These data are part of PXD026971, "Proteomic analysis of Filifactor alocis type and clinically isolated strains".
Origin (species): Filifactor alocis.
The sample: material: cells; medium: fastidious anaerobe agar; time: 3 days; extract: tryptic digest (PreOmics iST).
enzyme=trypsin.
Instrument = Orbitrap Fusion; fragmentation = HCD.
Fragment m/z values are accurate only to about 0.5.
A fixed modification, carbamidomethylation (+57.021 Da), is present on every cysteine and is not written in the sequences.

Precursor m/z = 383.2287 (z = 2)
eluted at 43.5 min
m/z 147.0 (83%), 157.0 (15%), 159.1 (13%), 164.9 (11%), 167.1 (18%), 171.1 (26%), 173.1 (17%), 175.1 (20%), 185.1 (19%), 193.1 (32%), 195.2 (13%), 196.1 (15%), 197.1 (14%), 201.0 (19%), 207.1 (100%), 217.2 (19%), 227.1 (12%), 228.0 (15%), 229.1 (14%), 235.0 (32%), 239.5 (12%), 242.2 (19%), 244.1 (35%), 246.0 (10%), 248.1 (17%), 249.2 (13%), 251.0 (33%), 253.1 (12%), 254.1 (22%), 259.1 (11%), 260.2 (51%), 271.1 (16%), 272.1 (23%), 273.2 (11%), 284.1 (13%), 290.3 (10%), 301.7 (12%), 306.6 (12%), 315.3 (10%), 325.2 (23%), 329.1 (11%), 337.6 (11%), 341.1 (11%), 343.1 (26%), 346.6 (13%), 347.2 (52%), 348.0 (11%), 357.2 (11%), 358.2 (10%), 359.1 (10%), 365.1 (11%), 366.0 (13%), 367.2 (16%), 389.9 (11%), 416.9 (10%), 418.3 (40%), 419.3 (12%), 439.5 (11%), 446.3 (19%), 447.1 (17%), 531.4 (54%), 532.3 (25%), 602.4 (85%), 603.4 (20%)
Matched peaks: 147.0 = y1+; 260.2 = y2+; 347.2 = y3+; 418.3 = y4+; 531.4 = y5+; 602.4 = y6+; 235.0 = b2+; 242.2 = y2-H2O+; 207.1 = a2+; 532.3 = y5+ isotope; 603.4 = y6+ isotope
Interpretation: YALASIK
Reliability: 0.99
PTMs: none
Monoisotopic mass: 764.4432 Da
Error: -0.5 ppm
Cleavages seen: 6 of 6
Species: Filifactor alocis
Order not shown by the fragments: none